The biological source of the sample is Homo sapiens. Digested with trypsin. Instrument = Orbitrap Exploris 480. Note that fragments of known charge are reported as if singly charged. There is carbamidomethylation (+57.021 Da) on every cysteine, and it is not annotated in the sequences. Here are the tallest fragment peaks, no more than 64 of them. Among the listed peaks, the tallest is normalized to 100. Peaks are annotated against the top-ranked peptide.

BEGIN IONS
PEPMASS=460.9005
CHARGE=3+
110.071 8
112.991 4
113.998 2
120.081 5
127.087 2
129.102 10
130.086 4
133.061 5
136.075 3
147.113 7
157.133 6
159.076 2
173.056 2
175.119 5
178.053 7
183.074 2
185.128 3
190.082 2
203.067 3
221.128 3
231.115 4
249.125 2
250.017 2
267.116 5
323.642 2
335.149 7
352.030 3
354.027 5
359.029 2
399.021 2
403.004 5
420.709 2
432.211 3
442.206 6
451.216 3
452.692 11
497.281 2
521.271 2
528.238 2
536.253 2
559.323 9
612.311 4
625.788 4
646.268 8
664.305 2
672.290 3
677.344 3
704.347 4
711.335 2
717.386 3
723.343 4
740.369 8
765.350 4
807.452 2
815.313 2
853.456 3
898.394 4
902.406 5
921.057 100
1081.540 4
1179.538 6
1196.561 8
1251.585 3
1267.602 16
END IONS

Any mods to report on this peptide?
The answer is no.

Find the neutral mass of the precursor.
1379.680 Da, where the mass equals 3 times (m/z − 1.00728).

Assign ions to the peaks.
147.113 y1 +K; 497.281 y4 +HNV; 612.311 y5 +D; 740.369 y6 +Q; 853.456 y7 +I; 1081.540 y9 +NN; 1196.561 y10 +D; 1267.602 y11 +A; 185.128 b2 +IA; 528.238 b5 +DNN; 129.102 y1-H2O; 130.086 y1-NH3; 723.343 y6-NH3; 1179.538 y10-NH3; 625.788 y11-NH3(2+); 157.133 a2; 110.071 H immonium

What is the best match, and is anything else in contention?
IADNNIQDHNVK
Confidence in the match: 99%
Other possibilities: nothing close

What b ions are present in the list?
b2 and b5.

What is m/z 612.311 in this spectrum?
The ion y5 gives the peak at m/z 612.311; it corresponds to the last 5 residues (DHNVK), charge 1+.